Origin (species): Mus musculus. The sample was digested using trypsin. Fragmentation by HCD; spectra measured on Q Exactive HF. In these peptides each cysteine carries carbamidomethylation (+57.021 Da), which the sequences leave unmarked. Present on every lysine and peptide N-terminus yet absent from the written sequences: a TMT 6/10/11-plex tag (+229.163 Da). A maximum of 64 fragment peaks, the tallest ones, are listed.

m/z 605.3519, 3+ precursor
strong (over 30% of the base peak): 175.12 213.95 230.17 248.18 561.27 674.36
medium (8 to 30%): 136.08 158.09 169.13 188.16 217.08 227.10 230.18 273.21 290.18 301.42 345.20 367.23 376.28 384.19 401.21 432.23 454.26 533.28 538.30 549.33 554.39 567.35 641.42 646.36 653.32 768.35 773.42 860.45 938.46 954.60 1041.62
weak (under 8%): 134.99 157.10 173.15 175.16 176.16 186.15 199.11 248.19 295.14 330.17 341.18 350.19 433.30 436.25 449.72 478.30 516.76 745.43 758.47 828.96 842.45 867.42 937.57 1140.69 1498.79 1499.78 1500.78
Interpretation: N(+0.98)SELVSPVKPER
Certainty: 0.99
Elemental formula: C74[13C]8H138N18[15N]2O25 | Monoisotopic mass: 1813.0351 Da | Precursor error: -0.7 ppm | Intensity explained: 56% | Stretches of unproven order: P7-V8, P10-E11
Labelled peaks:
* 158.09 = y1-NH3
* 175.12 = y1
* 230.17 = whole tag
* 330.17 = internal-SEL
* 345.20 = b1
* 384.19 = y3-NH3
* 401.21 = y3
* 432.23 = b2
* 533.28 = a3
* 554.39 = internal-PVK
* 561.27 = b3
* 641.42 = internal-SPVK
* 646.36 = a4
* 674.36 = b4
* 745.43 = a5
* 758.47 = y4
* 773.42 = b5
* 842.45 = b6-H2O
* 860.45 = b6
* 937.57 = y6-NH3
* 954.60 = y6
* 1041.62 = y7
* 1140.69 = y8